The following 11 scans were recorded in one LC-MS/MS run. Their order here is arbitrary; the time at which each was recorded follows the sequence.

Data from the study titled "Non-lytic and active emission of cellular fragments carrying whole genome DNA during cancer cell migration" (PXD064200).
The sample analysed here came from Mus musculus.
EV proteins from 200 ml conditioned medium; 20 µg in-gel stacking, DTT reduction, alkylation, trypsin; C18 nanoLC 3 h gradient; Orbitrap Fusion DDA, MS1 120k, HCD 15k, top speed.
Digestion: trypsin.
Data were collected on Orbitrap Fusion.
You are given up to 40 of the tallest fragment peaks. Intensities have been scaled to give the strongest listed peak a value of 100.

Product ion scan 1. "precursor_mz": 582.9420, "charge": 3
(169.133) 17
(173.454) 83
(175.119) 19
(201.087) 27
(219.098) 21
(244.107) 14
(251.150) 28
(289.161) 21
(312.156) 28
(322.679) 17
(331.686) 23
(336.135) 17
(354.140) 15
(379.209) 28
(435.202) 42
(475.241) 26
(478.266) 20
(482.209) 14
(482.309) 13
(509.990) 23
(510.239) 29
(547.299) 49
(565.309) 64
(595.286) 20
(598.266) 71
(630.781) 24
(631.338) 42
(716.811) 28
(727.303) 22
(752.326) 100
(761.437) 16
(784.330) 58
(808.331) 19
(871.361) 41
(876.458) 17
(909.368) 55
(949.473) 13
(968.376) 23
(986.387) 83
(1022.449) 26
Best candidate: LHQVSPVDSGEYVC[+58.0055]R - 99%
Annotation:
175.119: y(1)
251.150: b(2)
312.156: int(PVD)
322.679: b(6)-H2O^2
331.686: b(6)^2
336.135: y(2)
379.209: b(3)
435.202: y(3)
547.299: b(5)-H2O
565.309: b(5)
598.266: y(4)
727.303: y(5)
761.437: b(7)
784.330: y(6)
871.361: y(7)
876.458: b(8)
968.376: y(8)-H2O
986.387: y(8)
RT (min): 68.3

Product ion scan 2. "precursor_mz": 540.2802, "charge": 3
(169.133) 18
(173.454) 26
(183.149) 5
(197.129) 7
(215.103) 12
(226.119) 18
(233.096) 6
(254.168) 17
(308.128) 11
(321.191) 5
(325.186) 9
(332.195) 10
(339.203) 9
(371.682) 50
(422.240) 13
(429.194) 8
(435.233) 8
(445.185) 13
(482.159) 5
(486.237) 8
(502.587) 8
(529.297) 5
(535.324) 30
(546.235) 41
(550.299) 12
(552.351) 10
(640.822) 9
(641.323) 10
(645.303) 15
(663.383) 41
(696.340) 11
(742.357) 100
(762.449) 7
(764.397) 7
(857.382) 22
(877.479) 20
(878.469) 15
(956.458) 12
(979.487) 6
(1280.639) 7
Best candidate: LPQPVQVDPVTHC[+58.0055]K - 98%
Annotation:
169.133: int(PV-CO)
183.149: a(2)
197.129: int(PV)
215.103: int(VD)
226.119: int(PQ)
308.128: y(2)
321.191: b(3)-H2O
325.186: int(QPV)
339.203: b(3)
371.682: y(6)^2
422.240: int(PQPV)
429.194: y(7)^2
435.233: int(PVTH)
445.185: y(3)
502.587: y(13)^3
535.324: b(5)
546.235: y(4)
550.299: int(PQPVQ)
640.822: y(11)^2
641.323: y(11)^2 M+1
645.303: y(5)
663.383: b(6)
696.340: y(12)-NH3^2
742.357: y(6)
762.449: b(7)
857.382: y(7)
877.479: b(8)
956.458: y(8)
1280.639: y(11)
RT (min): 72.6

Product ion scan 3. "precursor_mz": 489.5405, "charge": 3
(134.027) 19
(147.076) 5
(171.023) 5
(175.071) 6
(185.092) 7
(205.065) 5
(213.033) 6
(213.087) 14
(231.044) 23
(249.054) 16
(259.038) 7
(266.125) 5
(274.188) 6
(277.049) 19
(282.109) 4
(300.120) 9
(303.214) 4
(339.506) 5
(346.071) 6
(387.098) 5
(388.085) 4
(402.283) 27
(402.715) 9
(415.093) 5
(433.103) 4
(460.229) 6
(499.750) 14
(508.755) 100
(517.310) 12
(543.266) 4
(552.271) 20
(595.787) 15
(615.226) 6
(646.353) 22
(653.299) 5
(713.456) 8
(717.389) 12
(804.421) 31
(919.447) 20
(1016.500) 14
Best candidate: C[+58.0055]DSSPDSAEDVRK - 99%
Annotation:
134.027: a(1)
147.076: int(SS-CO)
175.071: int(SS)
185.092: int(SP)
213.087: int(PD)
249.054: a(2)
259.038: b(2)-H2O
277.049: b(2)
282.109: int(SPD-H2O)
300.120: int(SPD)
303.214: y(2)
346.071: b(3)-H2O
402.283: y(3)
402.715: y(7)^2
433.103: b(4)-H2O
460.229: y(8)^2
499.750: y(9)-H2O^2
508.755: y(9)^2
517.310: y(4)
543.266: y(10)-H2O^2
552.271: y(10)^2
595.787: y(11)^2
615.226: int(PDSAED)
646.353: y(5)
653.299: y(12)^2
717.389: y(6)
804.421: y(7)
919.447: y(8)
1016.500: y(9)
RT (min): 36.2

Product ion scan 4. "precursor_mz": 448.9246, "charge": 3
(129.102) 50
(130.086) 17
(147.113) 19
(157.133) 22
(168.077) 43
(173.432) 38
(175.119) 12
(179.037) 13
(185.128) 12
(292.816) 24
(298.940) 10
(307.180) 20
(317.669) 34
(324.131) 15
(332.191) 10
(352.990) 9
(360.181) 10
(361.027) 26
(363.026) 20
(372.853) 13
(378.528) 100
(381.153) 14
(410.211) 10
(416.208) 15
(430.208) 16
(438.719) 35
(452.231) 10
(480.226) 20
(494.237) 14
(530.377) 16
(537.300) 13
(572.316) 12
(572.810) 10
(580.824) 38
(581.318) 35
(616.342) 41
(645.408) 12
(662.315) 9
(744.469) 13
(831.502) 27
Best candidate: IASNQSVDVKKR - 99%
Annotation:
157.133: a(2)
175.119: y(1)
185.128: b(2)
530.377: y(4)
537.300: y(9)^2
572.316: y(10)-NH3^2
580.824: y(10)^2
616.342: y(11)^2
645.408: y(5)
744.469: y(6)
831.502: y(7)
RT (min): 26.7

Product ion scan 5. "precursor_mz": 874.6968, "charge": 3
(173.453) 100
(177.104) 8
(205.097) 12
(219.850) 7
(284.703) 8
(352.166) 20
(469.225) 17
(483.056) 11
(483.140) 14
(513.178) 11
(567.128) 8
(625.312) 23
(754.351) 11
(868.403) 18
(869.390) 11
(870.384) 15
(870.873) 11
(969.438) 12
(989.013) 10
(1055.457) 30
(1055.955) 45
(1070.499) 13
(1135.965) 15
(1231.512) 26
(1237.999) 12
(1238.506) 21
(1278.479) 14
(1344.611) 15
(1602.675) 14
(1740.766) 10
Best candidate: FGFC[+58.0055]PMAAHEEIC[+58.0055]TTNEGVMYR - 99%
Annotation:
177.104: a(2)
205.097: b(2)
352.166: b(3)
469.225: y(3)
513.178: b(4)
625.312: y(5)
754.351: y(6)
868.403: y(7)
870.384: y(14)^2
969.438: y(8)
1055.457: y(18)^2
1055.955: y(18)^2 M+1
1070.499: y(9)
1135.965: y(19)^2
1231.512: y(10)
1237.999: y(21)^2
1238.506: y(21)^2 M+1
1278.479: b(11)
1344.611: y(11)
1602.675: y(13)
RT (min): 114.5

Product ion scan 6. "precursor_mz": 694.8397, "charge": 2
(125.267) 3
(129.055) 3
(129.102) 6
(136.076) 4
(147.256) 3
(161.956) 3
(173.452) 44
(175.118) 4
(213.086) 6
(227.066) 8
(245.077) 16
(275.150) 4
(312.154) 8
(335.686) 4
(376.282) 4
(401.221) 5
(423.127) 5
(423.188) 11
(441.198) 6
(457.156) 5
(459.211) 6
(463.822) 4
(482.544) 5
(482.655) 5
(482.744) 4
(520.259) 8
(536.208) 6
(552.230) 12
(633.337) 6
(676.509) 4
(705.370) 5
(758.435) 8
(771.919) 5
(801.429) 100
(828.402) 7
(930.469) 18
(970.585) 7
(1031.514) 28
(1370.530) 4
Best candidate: EDITEPAIC[+58.0055]ALR - 99%
Annotation:
175.118: y(1)
227.066: b(2)-H2O
245.077: b(2)
401.221: y(7)^2
441.198: b(4)-H2O
459.211: b(4)
520.259: y(4)
633.337: y(5)
801.429: y(7)
930.469: y(8)
1031.514: y(9)
RT (min): 102.2

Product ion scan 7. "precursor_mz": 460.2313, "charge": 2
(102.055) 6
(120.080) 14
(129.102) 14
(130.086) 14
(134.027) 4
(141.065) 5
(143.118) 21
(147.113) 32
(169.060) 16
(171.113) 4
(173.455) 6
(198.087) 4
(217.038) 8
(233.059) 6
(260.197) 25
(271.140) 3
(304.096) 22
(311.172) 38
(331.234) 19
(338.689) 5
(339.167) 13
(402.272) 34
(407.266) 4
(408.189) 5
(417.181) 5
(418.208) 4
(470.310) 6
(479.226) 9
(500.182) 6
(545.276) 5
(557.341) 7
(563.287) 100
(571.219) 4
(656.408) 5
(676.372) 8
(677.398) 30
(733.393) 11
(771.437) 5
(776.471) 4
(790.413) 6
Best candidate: EGGLC[+58.0055]AALK - 99%
Annotation:
102.055: a(1)
129.102: y(1)-H2O
130.086: y(1)-NH3
143.118: int(GL-CO)
147.113: y(1)
169.060: b(2)-H2O
171.113: int(GL)
233.059: int(C[+58.0055]A)
260.197: y(2)
304.096: int(C[+58.0055]AA)
331.234: y(3)
338.689: y(6)^2
339.167: b(4)-H2O
402.272: y(4)
417.181: int(LC[+58.0055]AA)
500.182: b(5)-H2O
563.287: y(5)
571.219: b(6)-H2O
676.372: y(6)
733.393: y(7)
790.413: y(8)
RT (min): 75.3

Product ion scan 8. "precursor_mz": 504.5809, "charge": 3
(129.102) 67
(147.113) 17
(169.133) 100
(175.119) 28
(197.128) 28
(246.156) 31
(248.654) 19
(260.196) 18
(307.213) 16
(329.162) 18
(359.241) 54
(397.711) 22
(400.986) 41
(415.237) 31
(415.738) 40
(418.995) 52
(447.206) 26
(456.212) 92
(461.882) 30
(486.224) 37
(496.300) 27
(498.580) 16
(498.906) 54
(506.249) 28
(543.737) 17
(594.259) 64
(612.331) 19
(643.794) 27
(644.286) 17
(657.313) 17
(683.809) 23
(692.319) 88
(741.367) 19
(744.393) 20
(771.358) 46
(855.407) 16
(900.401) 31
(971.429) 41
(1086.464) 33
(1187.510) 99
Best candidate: KPVTDAENC[+58.0055]HLAR - 99%
Annotation:
169.133: int(PV-CO)
175.119: y(1)
197.128: int(PV)
246.156: y(2)
248.654: y(4)^2
307.213: b(3)-H2O
329.162: y(5)^2
359.241: y(3)
461.882: y(12)^3
486.224: y(8)^2
496.300: y(4)
498.580: precursor-H2O^3
498.906: precursor-NH3^3
543.737: y(9)^2
594.259: y(10)^2
612.331: b(6)
643.794: y(11)^2
657.313: y(5)
683.809: y(12)-NH3^2
692.319: y(12)^2
771.358: y(6)
900.401: y(7)
971.429: y(8)
1086.464: y(9)
1187.510: y(10)
RT (min): 39.0

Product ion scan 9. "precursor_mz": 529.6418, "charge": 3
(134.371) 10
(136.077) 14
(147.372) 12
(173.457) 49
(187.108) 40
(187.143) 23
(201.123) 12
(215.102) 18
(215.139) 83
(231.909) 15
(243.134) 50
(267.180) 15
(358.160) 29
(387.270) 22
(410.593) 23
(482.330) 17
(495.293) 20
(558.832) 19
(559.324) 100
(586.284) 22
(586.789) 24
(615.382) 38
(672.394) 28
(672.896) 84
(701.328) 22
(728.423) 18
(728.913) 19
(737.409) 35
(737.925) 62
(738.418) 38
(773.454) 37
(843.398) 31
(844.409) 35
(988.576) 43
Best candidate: LEDLKSKTLGDLVR - 99%
Annotation:
215.139: a(2)
243.134: b(2)
358.160: b(3)
387.270: y(3)
410.593: y(11)^3
558.832: y(10)^2
559.324: y(5)
615.382: y(11)^2
672.394: y(6)
672.896: y(12)^2
728.423: y(13)-H2O^2
728.913: y(13)-NH3^2
737.409: y(13)^2
773.454: y(7)
988.576: y(9)
RT (min): 78.0

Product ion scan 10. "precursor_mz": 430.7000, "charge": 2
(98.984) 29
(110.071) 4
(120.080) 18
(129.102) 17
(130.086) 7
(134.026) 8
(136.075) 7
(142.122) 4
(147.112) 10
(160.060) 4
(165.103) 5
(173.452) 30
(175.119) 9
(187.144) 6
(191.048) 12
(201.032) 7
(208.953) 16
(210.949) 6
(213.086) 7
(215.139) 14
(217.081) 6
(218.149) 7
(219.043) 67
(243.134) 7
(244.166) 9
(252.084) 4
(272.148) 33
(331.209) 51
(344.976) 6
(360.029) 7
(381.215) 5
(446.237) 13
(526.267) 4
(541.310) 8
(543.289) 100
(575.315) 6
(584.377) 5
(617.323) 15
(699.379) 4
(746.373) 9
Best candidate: C[+58.0055]GVPDVGR - 99%
Annotation:
134.026: a(1)
175.119: y(1)
191.048: a(2)
201.032: b(2)-H2O
213.086: int(PD)
219.043: b(2)
272.148: y(5)^2
331.209: y(3)
446.237: y(4)
526.267: y(5)-NH3
543.289: y(5)
699.379: y(7)
RT (min): 59.8

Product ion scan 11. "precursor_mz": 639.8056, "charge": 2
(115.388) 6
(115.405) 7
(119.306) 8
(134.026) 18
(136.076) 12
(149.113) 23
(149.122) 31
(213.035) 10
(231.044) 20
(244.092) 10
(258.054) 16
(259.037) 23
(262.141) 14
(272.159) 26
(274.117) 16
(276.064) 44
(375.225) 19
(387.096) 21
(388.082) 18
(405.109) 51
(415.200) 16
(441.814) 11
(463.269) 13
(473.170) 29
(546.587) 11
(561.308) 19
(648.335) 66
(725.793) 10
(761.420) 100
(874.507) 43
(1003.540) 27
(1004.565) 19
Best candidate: C[+58.0055]NEIISWLDK - 99%
Annotation:
134.026: a(1)
244.092: int(NE)
258.054: b(2)-H2O
259.037: b(2)-NH3
262.141: y(2)
274.117: int(SW)
276.064: b(2)
375.225: y(3)
387.096: b(3)-H2O
388.082: b(3)-NH3
405.109: b(3)
415.200: int(WLD)
561.308: y(4)
648.335: y(5)
761.420: y(6)
874.507: y(7)
1003.540: y(8)
RT (min): 128.0